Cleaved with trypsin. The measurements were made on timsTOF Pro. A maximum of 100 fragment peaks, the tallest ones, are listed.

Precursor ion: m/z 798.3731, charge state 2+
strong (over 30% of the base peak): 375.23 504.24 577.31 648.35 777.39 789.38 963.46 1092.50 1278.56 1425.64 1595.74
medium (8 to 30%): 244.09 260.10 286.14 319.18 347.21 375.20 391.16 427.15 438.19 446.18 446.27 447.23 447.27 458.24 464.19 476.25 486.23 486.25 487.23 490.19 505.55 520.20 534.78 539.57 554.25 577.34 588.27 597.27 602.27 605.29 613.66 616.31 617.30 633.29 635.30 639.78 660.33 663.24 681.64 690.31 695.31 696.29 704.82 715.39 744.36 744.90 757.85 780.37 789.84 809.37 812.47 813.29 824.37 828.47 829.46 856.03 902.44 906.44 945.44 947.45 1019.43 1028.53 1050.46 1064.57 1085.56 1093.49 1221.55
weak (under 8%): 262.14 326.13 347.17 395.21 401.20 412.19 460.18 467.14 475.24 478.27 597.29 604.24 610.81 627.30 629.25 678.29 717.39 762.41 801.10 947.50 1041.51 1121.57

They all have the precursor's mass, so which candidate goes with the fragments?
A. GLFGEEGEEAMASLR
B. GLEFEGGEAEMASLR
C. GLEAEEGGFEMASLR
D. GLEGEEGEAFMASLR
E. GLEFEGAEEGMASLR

Answer: A, GLFGEEGEEAMASLR. b and y ions that find a matching peak: 17 for A, 11 for B, 5 for C, 5 for D and 8 for E.

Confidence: 99%
Peak assignments:
375.23 → y(3) +SLR
446.27 → y(4) +A
577.31 → y(5) +M
648.35 → y(6) +A
777.39 → y(7) +E
906.44 → y(8) +E
963.46 → y(9) +G
1092.50 → y(10) +E
1221.55 → y(11) +E
1278.56 → y(12) +G
639.78 → y(12)^2+
1425.64 → y(13) +F
375.20 → b(4)
504.24 → b(5) +E
633.29 → b(6) +E
690.31 → b(7) +G
1019.43 → b(10) +EEA
945.44 → y(9)-18
602.27 → y(11)-18^2+
704.82 → y(13)-17^2+
486.23 → b(5)-18
347.21 → a(4)
476.25 → a(5)
605.29 → a(6)
789.38 → precursor-18^2+
1595.74 → precursor
447.23 → internal-LFGE